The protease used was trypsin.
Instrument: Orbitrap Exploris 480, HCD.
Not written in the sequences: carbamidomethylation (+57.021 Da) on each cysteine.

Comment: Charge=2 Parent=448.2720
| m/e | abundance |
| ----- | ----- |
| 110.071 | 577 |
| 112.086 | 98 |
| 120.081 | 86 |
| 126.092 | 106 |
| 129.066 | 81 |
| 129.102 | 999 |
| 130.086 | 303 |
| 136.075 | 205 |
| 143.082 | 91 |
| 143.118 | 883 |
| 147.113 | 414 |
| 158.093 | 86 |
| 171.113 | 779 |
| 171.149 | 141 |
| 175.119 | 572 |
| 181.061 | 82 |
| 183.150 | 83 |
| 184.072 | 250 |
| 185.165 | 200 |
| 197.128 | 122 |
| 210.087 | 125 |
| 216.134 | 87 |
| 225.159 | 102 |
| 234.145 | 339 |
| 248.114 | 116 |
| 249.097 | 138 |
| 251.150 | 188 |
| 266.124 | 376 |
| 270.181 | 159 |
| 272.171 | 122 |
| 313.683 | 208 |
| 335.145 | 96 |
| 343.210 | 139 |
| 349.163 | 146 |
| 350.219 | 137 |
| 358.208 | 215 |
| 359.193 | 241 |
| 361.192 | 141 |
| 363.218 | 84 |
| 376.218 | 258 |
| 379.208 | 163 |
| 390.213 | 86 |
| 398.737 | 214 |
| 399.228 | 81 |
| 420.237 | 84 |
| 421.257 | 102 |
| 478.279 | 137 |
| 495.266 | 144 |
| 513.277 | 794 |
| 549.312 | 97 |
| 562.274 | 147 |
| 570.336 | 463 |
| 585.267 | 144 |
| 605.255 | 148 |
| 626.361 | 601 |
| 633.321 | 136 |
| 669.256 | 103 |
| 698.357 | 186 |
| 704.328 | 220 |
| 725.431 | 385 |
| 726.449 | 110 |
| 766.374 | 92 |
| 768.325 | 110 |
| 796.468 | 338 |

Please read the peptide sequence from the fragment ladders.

The neutral mass calculated from the precursor m/z 448.2720 and charge 2+ is 894.529 Da.

y series from the C-terminal end, starting value H2O + H+ (19.018):
y1 147.113: +128.095 = K
y3 376.218: +229.105 = a gap consistent with Q + T
y4 513.277: +137.059 = H
y5 626.361: +113.084 = L/I
y6 725.431: +99.070 = V
y7 796.468: +71.037 = A
Going from the last y ion to the whole peptide (MH+): 99.07 = V

b series from the N-terminal end, starting value H+ (1.007):
b2 171.113: +170.106 = a gap consistent with A + V, or G + L/I
b3 270.181: +99.068 = V

That gives VAVLH(229.105 Da)K; these steps do not settle the rest. Any L could be I.

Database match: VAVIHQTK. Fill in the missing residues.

229.105: QT, 229.106 by calculation
Its calculated mass is 894.529 Da, and the precursor gives 894.529.

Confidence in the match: confident, 99%
Ion assignments:
y1-H2O 129.102
a2 143.118
y4 513.277
b2 171.113
y5 626.361
imm. H 110.071
y1 147.113
y6 725.431
HQ internal 266.124
y7 796.468
y1-NH3 130.086
y3 376.218
y3-NH3 359.193
y3-H2O 358.208
y7++ 398.737
y5++ 313.683
IH internal 251.150
IHQ internal 379.208
b3 270.181
y4-H2O 495.266
VIHQ internal 478.279
VIH internal 350.219
AVIH internal 421.257
y6++ 363.218